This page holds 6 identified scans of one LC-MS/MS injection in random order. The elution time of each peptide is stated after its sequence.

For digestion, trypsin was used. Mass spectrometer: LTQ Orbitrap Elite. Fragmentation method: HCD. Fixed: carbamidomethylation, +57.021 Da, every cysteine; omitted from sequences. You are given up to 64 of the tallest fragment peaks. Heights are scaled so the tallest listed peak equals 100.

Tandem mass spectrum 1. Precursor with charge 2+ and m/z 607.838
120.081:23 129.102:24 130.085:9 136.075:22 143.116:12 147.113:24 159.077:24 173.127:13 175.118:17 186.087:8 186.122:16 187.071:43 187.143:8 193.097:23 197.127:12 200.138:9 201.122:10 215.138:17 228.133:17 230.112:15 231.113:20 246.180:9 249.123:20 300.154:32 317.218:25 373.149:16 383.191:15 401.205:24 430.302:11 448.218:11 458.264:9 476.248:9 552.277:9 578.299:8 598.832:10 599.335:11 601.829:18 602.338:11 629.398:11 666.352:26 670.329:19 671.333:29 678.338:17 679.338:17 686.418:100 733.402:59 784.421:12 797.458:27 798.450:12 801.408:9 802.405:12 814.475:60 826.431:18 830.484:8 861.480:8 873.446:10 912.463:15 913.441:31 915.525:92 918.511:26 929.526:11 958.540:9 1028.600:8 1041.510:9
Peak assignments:
* 147.11 = y1 +K
* 246.18 = y2 +V
* 317.22 = y3 +A
* 430.30 = y4 +I
* 629.40 = y6 +AQ
* 686.42 = y7 +G
* 814.48 = y8 +Q
* 915.53 = y9 +T
* 458.26 = y9++
* 1028.60 = y10 +L
* 187.07 = b2 +DA
* 300.15 = b3 +L
* 401.21 = b4 +T
* 129.10 = y1-H2O
* 130.09 = y1-NH3
* 797.46 = y8-NH3
* 383.19 = b4-H2O
* 159.08 = a2
* 598.83 = parent-H2O++
* 186.09 = int(QG)
* 187.14 = int(LT-CO)
* 197.13 = int(LT-H2O)
* 215.14 = int(LT)
* 230.11 = int(TQ)
* 599.34 = parent-H2O++ M+1
Shortlist:
1) DALTQGAQIAVK (confidence 85%)
2) DALTQGAQLAVK (confidence 10%)
I/L variants: identical fragment masses.
RT: 33.6 min

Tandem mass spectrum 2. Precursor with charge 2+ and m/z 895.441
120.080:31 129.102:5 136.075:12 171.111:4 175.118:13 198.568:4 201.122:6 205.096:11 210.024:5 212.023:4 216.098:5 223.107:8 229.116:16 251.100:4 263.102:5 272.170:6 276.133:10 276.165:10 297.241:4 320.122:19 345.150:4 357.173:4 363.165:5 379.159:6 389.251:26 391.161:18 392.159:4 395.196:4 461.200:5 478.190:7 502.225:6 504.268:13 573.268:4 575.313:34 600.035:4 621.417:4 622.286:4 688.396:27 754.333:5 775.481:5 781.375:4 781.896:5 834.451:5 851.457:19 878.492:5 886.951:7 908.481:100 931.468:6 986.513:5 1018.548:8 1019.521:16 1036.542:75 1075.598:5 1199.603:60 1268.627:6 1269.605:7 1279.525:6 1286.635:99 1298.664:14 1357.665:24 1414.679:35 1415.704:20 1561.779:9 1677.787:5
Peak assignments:
* 175.12 = y1 +R
* 276.17 = y2 +T
* 389.25 = y3 +I
* 504.27 = y4 +D
* 575.31 = y5 +A
* 688.40 = y6 +I
* 851.46 = y7 +Y
* 908.48 = y8 +G
* 1036.54 = y9 +Q
* 1199.60 = y10 +Y
* 1286.64 = y11 +S
* 1357.67 = y12 +A
* 1414.68 = y13 +G
* 1561.78 = y14 +F
* 781.38 = y14++
* 229.12 = b2 +ID
* 754.33 = b7
* 1019.52 = y9-NH3
* 1268.63 = y11-H2O
* 1269.61 = y11-NH3
* 573.27 = b6-H2O
* 201.12 = a2
* 205.10 = int(FG)
* 216.10 = int(GAS)
* 223.11 = int(SY-CO)
* 251.10 = int(SY)
* 263.10 = int(DF)
* 276.13 = int(FGA)
* 320.12 = int(DFG)
* 363.17 = int(FGAS)
* 379.16 = int(SYQ)
* 391.16 = int(DFGA)
* 120.08 = F immonium
* 136.08 = Y immonium
Shortlist:
1) IDFGASYQGYIADITR (confidence 99%)
RT: 49.2 min

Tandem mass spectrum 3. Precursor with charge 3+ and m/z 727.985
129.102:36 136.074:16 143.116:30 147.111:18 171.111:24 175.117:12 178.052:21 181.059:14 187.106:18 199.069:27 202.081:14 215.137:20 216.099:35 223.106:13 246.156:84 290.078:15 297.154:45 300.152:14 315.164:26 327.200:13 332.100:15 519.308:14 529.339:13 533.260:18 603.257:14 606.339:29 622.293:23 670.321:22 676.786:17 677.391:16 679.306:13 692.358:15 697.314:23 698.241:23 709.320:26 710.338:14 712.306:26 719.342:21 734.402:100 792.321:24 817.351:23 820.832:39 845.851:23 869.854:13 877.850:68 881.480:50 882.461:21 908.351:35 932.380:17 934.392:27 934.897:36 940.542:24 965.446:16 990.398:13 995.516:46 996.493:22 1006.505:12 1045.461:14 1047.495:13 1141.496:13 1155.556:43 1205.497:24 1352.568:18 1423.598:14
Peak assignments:
* 175.12 = y1 +R
* 246.16 = y2 +A
* 533.26 = y5 +TAD
* 670.32 = y6 +H
* 817.35 = y7 +M(ox)
* 932.38 = y8 +D
* 1045.46 = y9 +L
* 1205.50 = y10 +C
* 603.26 = y10++
* 1352.57 = y11 +F
* 676.79 = y11++
* 1423.60 = y12 +A
* 712.31 = y12++
* 792.32 = y13++ +C
* 820.83 = y14++ +G
* 877.85 = y15++ +N
* 934.39 = y16++ +I
* 187.11 = b2 +VS
* 315.16 = b3 +Q
* 1141.50 = y10-CH4SO
* 845.85 = y15-CH4SO++
* 297.15 = b3-H2O
* 332.10 = int(NGC)
* 934.90 = y16++ M+1
Shortlist:
1) VSQINGCAFCLDM(ox)HTADAR (confidence 99%)
RT: 34.0 min

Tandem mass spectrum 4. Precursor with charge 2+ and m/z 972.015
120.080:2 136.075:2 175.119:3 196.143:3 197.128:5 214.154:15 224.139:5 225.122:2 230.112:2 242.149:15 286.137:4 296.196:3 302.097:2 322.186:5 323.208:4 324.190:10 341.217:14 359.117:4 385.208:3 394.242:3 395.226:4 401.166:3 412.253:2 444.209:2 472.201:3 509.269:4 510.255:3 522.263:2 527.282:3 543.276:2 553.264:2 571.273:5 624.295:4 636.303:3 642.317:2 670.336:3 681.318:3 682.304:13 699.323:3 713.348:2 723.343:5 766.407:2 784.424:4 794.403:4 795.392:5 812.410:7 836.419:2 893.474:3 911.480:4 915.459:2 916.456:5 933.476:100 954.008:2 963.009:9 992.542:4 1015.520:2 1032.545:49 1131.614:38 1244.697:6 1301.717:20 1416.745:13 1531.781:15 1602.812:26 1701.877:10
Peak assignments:
* 175.12 = y1 +R
* 322.19 = y2 +F
* 522.26 = y4 +AE
* 636.30 = y5 +N
* 723.34 = y6 +S
* 836.42 = y7 +L
* 933.48 = y8 +P
* 1032.55 = y9 +V
* 1131.61 = y10 +V
* 1244.70 = y11 +L
* 1301.72 = y12 +G
* 1416.75 = y13 +D
* 1531.78 = y14 +D
* 1602.81 = y15 +A
* 1701.88 = y16 +V
* 242.15 = b2 +QL
* 341.22 = b3 +V
* 412.25 = b4 +A
* 527.28 = b5 +D
* 642.32 = b6 +D
* 699.32 = b7 +G
* 812.41 = b8 +L
* 911.48 = b9 +V
* 915.46 = y8-H2O
* 916.46 = y8-NH3
* 1015.52 = y9-NH3
* 224.14 = b2-H2O
* 225.12 = b2-NH3
* 323.21 = b3-H2O
* 324.19 = b3-NH3
* 394.24 = b4-H2O
* 395.23 = b4-NH3
* 509.27 = b5-H2O
* 510.26 = b5-NH3
* 624.30 = b6-H2O
* 681.32 = b7-H2O
* 682.30 = b7-NH3
* 794.40 = b8-H2O
* 795.39 = b8-NH3
* 893.47 = b9-H2O
* 992.54 = b10-H2O
* 214.15 = a2
* 963.01 = parent-H2O++
* 197.13 = int(VP)
* 286.14 = int(VAD)
* 296.20 = int(VVP)
* 302.10 = int(ADD)
* 359.12 = int(ADDG)
* 385.21 = int(DGLV)
* 401.17 = int(VADD)
* 120.08 = F immonium
Shortlist:
1) QLVADDGLVVPLSNAEFR (confidence 99%)
RT: 49.0 min

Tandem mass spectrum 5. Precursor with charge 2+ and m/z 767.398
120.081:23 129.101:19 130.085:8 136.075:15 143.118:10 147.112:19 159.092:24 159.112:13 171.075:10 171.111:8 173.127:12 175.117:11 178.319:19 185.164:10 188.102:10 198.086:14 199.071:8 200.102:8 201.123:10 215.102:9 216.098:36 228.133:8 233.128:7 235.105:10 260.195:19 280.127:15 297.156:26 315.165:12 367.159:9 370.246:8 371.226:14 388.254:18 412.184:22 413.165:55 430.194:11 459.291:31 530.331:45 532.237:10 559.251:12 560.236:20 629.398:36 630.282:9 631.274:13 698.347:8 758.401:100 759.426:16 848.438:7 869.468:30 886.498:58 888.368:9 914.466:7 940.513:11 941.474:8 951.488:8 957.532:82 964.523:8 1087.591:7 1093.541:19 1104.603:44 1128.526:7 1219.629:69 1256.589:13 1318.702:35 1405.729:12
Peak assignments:
* 147.11 = y1 +K
* 260.20 = y2 +I
* 388.25 = y3 +Q
* 459.29 = y4 +A
* 530.33 = y5 +A
* 629.40 = y6 +V
* 886.50 = y8 +QE
* 957.53 = y9 +A
* 1104.60 = y10 +F
* 1219.63 = y11 +D
* 1318.70 = y12 +V
* 1405.73 = y13 +S
* 216.10 = b2 +QS
* 315.17 = b3 +V
* 430.19 = b4 +D
* 129.10 = y1-H2O
* 130.09 = y1-NH3
* 370.25 = y3-H2O
* 371.23 = y3-NH3
* 869.47 = y8-NH3
* 940.51 = y9-NH3
* 198.09 = b2-H2O
* 199.07 = b2-NH3
* 297.16 = b3-H2O
* 412.18 = b4-H2O
* 413.17 = b4-NH3
* 559.25 = b5-H2O
* 560.24 = b5-NH3
* 630.28 = b6-H2O
* 631.27 = b6-NH3
* 888.37 = b8-NH3
* 1128.53 = b11-H2O
* 1256.59 = b12-H2O
* 188.10 = a2
* 143.12 = int(VA-CO)
* 171.11 = int(VA)
* 200.10 = int(AQ)
* 215.10 = int(VD)
* 120.08 = F immonium
Shortlist:
1) QSVDFAQEVAAQIK (confidence 99%)
RT: 43.8 min

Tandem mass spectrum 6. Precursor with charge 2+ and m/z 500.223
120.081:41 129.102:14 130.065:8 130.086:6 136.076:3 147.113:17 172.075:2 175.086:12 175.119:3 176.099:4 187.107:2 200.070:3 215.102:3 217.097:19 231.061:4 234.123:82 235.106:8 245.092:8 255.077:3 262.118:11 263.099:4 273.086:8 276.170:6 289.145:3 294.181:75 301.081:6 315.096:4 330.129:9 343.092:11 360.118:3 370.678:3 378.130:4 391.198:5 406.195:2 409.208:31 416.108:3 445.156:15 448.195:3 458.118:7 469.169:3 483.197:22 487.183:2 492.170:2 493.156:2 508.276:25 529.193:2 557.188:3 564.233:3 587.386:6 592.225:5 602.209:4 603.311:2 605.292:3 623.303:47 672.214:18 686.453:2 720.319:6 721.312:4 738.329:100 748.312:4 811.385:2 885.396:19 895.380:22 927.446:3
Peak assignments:
* 147.11 = y1 +K
* 294.18 = y2 +F
* 409.21 = y3 +D
* 508.28 = y4 +V
* 623.30 = y5 +D
* 738.33 = y6 +D
* 885.40 = y7 +F
* 262.12 = b2 +NF
* 492.17 = b4 +DD
* 129.10 = y1-H2O
* 130.09 = y1-NH3
* 276.17 = y2-H2O
* 391.20 = y3-H2O
* 605.29 = y5-H2O
* 720.32 = y6-H2O
* 245.09 = b2-NH3
* 360.12 = b3-NH3
* 234.12 = a2
* 187.11 = int(DV-CO)
* 215.10 = int(DV)
* 231.06 = int(DD)
* 330.13 = int(DDV)
* 378.13 = int(FDD)
* 445.16 = int(DDVD)
* 120.08 = F immonium
Shortlist:
1) NFDDVDFK (confidence 99%)
RT: 33.9 min